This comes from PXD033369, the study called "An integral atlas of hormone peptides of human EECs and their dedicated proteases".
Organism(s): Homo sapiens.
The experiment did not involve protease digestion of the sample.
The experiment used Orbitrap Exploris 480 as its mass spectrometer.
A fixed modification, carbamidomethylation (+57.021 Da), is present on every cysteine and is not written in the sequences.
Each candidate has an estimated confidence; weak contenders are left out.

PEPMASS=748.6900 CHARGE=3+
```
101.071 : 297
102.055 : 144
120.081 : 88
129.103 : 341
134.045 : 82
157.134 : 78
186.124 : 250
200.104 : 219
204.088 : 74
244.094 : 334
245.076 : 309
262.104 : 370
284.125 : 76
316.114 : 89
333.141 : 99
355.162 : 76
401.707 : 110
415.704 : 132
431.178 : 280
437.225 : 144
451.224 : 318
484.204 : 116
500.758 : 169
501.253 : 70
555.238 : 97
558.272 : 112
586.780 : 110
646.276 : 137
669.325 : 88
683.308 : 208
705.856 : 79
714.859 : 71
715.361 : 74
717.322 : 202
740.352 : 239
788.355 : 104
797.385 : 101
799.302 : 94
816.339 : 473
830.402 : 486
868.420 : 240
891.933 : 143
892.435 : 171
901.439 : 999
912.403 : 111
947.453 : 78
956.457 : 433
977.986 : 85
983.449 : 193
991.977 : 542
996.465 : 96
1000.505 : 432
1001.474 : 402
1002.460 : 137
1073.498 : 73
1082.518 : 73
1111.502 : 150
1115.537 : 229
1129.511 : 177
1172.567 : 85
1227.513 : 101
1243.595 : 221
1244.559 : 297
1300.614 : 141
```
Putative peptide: GESRSEALAVDGAGKPGAEEAQD [0.99]
Mods: none
Molecular formula: C90H146N28O39
Cleavages seen: 14 of 22
From protein: Chromogranin-A (CHGA, P10645)
Position in protein: 268-290
Species: Homo sapiens
Measured neutral mass: 2243.048 Da
Order taken from the database: G1-E6, P16-E19
Ions assigned:
imm. Q	101.071
imm. E	102.055
y1	134.045
int. GK	186.124
int. AQ	200.104
y2-H2O	244.094
y2-NH3	245.076
y2	262.104
y3-NH3	316.114
y3	333.141
int. PGAE	355.162
b8++	415.704
b9++	451.224
int. PGAEE	484.204
b10++	500.758
int. PGAEEA	555.238
b11++	558.272
b12++	586.780
b6	646.276
b15-H2O++	705.856
b15++	714.859
b15++ 13C	715.361
b7	717.322
y8	816.339
b8	830.402
b19++	891.933
b19++ 13C	892.435
b9	901.439
b20-H2O++	947.453
b20++	956.457
y10-H2O	983.449
b21++	991.977
b10	1000.505
y12-H2O	1111.502
b11	1115.537
y12	1129.511
b12	1172.567
y13-NH3	1227.513
b13	1243.595
b14	1300.614